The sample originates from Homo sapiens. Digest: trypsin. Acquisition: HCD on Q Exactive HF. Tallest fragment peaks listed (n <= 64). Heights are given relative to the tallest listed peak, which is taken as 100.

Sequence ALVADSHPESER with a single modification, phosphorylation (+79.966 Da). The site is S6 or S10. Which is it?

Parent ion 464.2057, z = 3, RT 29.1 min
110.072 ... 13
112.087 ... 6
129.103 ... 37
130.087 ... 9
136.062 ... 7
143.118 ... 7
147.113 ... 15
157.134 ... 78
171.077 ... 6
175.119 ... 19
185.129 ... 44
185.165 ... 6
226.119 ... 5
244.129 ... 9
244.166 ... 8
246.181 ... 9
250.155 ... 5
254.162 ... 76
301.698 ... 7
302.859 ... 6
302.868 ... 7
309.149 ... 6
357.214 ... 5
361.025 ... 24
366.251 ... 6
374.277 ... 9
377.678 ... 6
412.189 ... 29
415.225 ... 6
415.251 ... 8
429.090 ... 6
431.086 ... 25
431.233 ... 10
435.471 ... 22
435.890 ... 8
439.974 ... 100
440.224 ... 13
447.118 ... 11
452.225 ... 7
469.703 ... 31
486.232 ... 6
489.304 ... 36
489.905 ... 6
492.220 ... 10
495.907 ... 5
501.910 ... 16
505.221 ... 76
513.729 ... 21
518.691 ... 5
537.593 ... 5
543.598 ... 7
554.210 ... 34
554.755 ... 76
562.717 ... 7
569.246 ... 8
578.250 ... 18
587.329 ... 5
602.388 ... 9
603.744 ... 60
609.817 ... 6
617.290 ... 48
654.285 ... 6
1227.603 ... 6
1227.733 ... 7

There is a fit between y5^2 at 309.149, y6^2 at 377.678 and y5 at 617.290 and S6, and none between y5^2 at 309.149, y6^2 at 377.678 and y5 at 617.290 and S10. Localized to S6: ALVADS(+79.97)HPESER.

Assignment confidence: 0.99
Annotation: 110.072 (H immonium) | 112.087 (R-NH3 immonium) | 157.134 (a2) | 175.119 (y1) | 185.129 (b2) | 309.149 (y5^2) | 377.678 (y6^2) | 412.189 (y7-H3PO4^2) | 469.703 (y8-H3PO4^2) | 505.221 (y9-H3PO4^2) | 518.691 (y8^2) | 554.210 (y9^2) | 554.755 (y10-H3PO4^2) | 603.744 (y10^2) | 617.290 (y5)